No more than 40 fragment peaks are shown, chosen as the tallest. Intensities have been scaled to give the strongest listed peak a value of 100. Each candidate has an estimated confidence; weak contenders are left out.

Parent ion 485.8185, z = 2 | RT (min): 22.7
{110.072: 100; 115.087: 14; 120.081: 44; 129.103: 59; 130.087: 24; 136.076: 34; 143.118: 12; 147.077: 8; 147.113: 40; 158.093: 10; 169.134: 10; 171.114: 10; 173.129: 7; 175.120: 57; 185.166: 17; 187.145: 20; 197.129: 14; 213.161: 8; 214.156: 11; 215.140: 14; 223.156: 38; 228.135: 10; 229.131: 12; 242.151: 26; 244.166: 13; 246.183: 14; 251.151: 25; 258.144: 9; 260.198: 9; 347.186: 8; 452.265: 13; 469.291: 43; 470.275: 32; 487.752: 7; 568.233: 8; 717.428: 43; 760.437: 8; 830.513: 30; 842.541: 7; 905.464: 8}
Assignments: no ion series assigned
Proposed peptides: no peptide assigned
Precursor neutral mass: 969.622 Da

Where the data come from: The proteins were cleaved with trypsin. Dissociation method: HCD.